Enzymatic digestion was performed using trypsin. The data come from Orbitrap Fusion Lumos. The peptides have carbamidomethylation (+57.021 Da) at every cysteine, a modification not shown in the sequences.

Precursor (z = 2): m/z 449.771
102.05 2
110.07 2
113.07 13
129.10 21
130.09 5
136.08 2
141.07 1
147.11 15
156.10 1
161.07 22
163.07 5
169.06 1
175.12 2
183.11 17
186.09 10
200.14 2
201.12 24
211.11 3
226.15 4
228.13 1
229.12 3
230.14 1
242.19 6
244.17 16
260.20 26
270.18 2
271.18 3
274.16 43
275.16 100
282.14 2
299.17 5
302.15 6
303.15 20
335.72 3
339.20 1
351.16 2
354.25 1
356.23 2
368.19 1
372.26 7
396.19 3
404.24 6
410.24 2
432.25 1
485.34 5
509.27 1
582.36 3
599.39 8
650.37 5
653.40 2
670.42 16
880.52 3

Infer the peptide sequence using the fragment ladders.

Neutral mass 897.527 Da (precursor m/z 449.771, 2+).

Reading from the C-terminal end, the y series starts at water plus a proton (19.018):
y1 147.11: +128.09 = K
y2 244.17: +97.06 = P
y3 372.26: +128.09 = K
y4 485.34: +113.08 = L/I
y5 599.39: +114.05 = N
y6 670.42: +71.03 = A
Taking the last y ion from MH+ leaves 228.11 = a gap that fits D + L/I, or E + V (order open)

What the steps support is {228.11}ANLKPK; they leave the rest open. L = Leu or Ile.

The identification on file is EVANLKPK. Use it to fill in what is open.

EV accounts for the 228.11 gap (calc. 228.111).
The whole peptide comes to 897.528 Da, against 897.527 measured.

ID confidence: 99%
Fragment ions: a1 = 102.05; y1-H2O = 129.10; y1-NH3 = 130.09; y1 = 147.11; a2 = 201.12; b2-H2O = 211.11; y2-H2O = 226.15; b2 = 229.12; y2 = 244.17; b3-H2O = 282.14; int(ANL) = 299.17; y6(2+) = 335.72; y3-H2O = 354.25; int(NLK) = 356.23; y3 = 372.26; b4-H2O = 396.19; y4 = 485.34; b5-H2O = 509.27; y5-NH3 = 582.36; y5 = 599.39; y6-NH3 = 653.40; y6 = 670.42